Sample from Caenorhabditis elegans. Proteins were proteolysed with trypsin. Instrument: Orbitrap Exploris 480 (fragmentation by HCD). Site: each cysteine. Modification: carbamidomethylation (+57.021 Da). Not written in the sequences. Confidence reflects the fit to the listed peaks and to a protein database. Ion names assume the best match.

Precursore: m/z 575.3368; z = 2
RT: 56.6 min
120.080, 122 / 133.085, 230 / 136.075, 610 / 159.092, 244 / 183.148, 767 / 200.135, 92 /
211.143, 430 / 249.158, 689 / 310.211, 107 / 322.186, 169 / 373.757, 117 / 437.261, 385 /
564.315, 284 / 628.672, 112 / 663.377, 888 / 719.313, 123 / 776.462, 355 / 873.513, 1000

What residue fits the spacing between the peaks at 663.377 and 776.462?
A residue mass of 113.084, that of leucine or isoleucine (L/I), matches the observed gap of 113.085.

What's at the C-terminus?
R (arginine).

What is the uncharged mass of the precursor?
The m/z less the proton mass (1.00728), all multiplied by 2, is 1148.659 Da.

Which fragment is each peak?
322.186 -> y2, 564.315 -> y4, 663.377 -> y5, 776.462 -> y6, 873.513 -> y7, 437.261 -> y7²⁺, 249.158 -> a2, 183.148 -> internal-PI-CO, 211.143 -> internal-PI, 310.211 -> internal-PIV, 120.080 -> Imm-F, 136.075 -> Imm-Y

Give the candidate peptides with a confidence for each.
IYPIVLEFR 0.99

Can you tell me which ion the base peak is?
The peak at m/z 873.513 comes from y7, that is, the last 7 residues (PIVLEFR), charge 1+.